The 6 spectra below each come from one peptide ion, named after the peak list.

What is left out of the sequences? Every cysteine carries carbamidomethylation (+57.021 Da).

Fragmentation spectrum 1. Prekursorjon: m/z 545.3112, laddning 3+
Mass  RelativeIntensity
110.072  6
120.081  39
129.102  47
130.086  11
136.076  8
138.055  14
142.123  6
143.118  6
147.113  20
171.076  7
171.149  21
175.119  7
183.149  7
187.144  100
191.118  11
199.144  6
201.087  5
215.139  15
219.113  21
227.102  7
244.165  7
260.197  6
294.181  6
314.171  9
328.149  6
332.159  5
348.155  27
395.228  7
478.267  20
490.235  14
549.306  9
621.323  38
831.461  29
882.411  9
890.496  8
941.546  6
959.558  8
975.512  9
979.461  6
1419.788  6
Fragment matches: y1 +K = 147.113, y2 +F = 294.181, y3 +T = 395.228, y5 +PE = 621.323, y7 +PI = 831.461, y8 +K = 959.558, y12 = 1419.788, b2 +TI = 215.139, y1-H2O = 129.102, y1-NH3 = 130.086, y8-H2O = 941.546, a2 = 187.144, int(FA-CO) = 191.118, int(AE) = 201.087, int(FA) = 219.113, int(PE) = 227.102, int(AEI) = 314.171, int(PET) = 328.149, int(FAE) = 348.155, imm F = 120.081
Candidates, best first: {"TIFAEIKPIPETFK": 0.99}
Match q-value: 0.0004
Observed mass: 1632.912 Da

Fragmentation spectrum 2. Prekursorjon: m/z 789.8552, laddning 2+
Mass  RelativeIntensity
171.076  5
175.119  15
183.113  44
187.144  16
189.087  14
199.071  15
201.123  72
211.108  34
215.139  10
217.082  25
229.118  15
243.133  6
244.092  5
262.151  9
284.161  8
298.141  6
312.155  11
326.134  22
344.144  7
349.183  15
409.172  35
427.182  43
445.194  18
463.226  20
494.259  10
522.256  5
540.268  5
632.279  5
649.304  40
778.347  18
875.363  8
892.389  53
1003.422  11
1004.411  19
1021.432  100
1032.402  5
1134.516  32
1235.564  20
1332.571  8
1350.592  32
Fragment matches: y1 +R = 175.119, y2 +S = 262.151, y3 +S = 349.183, y4 +N = 463.226, y5 +W = 649.304, y6 +E = 778.347, y7 +N = 892.389, y8 +E = 1021.432, y9 +I = 1134.516, y10 +T = 1235.564, y11 +D = 1350.592, b2 +EV = 229.118, b3 +D = 344.144, b4 +T = 445.194, y5-NH3 = 632.279, y7-NH3 = 875.363, y8-H2O = 1003.422, y8-NH3 = 1004.411, y11-H2O = 1332.571, b2-H2O = 211.108, b3-H2O = 326.134, b4-H2O = 427.182, b5-H2O = 540.268, a2 = 201.123, int(TI-CO) = 187.144, int(DT-CO) = 189.087, int(DT-H2O) = 199.071, int(TI) = 215.139, int(DT) = 217.082, int(IE) = 243.133, int(EN) = 244.092
Candidates, best first: {"EVDTIENEWNSSR": 0.99}
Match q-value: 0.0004
Observed mass: 1577.696 Da

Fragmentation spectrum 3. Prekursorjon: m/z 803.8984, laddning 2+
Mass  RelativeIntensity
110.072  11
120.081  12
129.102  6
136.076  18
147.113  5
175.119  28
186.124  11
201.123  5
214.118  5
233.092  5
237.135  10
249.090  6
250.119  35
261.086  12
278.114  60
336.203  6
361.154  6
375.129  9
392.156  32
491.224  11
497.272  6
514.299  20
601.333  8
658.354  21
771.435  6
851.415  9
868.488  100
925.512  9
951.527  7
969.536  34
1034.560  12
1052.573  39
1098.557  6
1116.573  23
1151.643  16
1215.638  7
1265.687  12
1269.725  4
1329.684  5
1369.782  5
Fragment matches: y1 +R = 175.119, y4 +PLE = 514.299, y5 +S = 601.333, y6 +G = 658.354, y7 +L = 771.435, y8 +P = 868.488, y9 +T = 969.536, y10 +M[Oxidation] = 1116.573, y11 +V = 1215.638, y12 +N = 1329.684, b2 +NY = 278.114, b3 +N = 392.156, b4 +V = 491.224, y4-NH3 = 497.272, y9-H2O = 951.527, y10-CH4SO = 1052.573, y10-H2O = 1098.557, y11-CH4SO = 1151.643, y12-CH4SO = 1265.687, b2-NH3 = 261.086, b3-NH3 = 375.129, a2 = 250.119, int(NV-CO) = 186.124, int(NV) = 214.118, int(M[Oxidation]T) = 249.090, int(NVM[Oxidation]) = 361.154, imm Y = 136.076
Candidates, best first: {"NYNVM[Oxidation]TPLGSPLER": 0.99}
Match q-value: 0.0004
Observed mass: 1605.782 Da

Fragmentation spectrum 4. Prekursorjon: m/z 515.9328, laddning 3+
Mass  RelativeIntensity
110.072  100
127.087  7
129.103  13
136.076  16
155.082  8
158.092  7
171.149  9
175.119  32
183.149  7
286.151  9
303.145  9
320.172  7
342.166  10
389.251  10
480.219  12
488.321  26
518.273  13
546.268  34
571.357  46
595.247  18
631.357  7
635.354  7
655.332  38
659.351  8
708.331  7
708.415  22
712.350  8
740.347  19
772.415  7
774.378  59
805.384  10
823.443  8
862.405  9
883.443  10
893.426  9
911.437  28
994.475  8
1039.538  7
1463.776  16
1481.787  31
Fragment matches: y1 +R = 175.119, y3 +TI = 389.251, y4 +V = 488.321, y5 +M[Oxidation] = 635.354, y6 +H = 772.415, b2 +RE = 286.151, b4 +PY = 546.268, b5 +L = 659.351, b6 +D = 774.378, b7 +H = 911.437, y1-NH3 = 158.092, y5-CH4SO = 571.357, y6-CH4SO = 708.415, y7-CH4SO = 823.443, b7-H2O = 893.426, b8-CH4SO = 994.475, a4 = 518.273, a5 = 631.357, a7 = 883.443, imm H = 110.072, imm Y = 136.076
Candidates, best first: {"REPYLDHM[Oxidation]VTIR": 0.99}
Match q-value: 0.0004
Observed mass: 1544.777 Da

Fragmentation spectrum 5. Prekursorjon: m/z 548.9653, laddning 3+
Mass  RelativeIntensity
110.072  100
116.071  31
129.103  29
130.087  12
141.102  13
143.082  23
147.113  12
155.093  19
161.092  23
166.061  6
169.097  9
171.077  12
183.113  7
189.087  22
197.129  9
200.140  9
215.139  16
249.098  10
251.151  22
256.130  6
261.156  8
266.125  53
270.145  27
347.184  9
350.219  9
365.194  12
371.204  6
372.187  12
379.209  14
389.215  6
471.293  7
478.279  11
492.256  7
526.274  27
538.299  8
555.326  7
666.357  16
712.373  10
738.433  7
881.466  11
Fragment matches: y1 +K = 147.113, y2 +N = 261.156, y3 +Q = 389.215, y4 +H = 526.274, y6 +SV = 712.373, b2 +ST = 189.087, b5 +VLH = 538.299, b6 +Q = 666.357, y1-H2O = 129.103, y1-NH3 = 130.087, y3-H2O = 371.204, y3-NH3 = 372.187, b2-H2O = 171.077, b3-H2O = 270.145, a2 = 161.092, int(PA-CO) = 141.102, int(PA) = 169.097, int(VP) = 197.129, int(LH) = 251.151, int(PAS) = 256.130, int(HQ) = 266.125, int(VLH) = 350.219, int(HQV) = 365.194, int(LHQ) = 379.209, int(VLHQ) = 478.279, int(PASVH) = 492.256, imm H = 110.072
Candidates, best first: {"STVLHQVPASVHQNK": 0.99}
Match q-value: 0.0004
Observed mass: 1643.874 Da

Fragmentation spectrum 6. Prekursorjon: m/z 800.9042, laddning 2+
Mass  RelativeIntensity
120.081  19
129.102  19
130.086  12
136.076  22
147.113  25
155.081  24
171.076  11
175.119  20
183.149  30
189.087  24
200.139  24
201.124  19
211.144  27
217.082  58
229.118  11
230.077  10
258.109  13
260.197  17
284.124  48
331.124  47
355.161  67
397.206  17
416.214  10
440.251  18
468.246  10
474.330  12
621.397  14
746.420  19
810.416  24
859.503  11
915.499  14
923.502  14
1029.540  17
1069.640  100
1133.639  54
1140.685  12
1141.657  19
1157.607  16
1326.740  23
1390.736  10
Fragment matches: y1 +K = 147.113, y2 +L = 260.197, y4 +TL = 474.330, y5 +F = 621.397, y7 +YM = 915.499, y8 +N = 1029.540, y9 +Q = 1157.607, b2 +TD = 217.082, b3 +N = 331.124, y1-H2O = 129.102, y1-NH3 = 130.086, a2 = 189.087, imm F = 120.081, imm Y = 136.076
Candidates, best first: {"TDNIQNYMFTLLK": 0.99}
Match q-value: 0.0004
Observed mass: 1599.794 Da

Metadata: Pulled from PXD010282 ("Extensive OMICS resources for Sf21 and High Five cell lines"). Species in the dataset: Spodoptera frugiperda and Trichoplusia ni. Proteogenomic resource study building genome assemblies and gene predictions for the insect cell lines Sf21 (Spodoptera frugiperda) and High Five (Trichoplusia ni). Deep proteomes of each cell line were acquired to validate predicted genes; there is no experimental treatment. Protein cleavage by trypsin. Where isotope peaks gave a fragment's charge, it was converted to its singly charged m/z.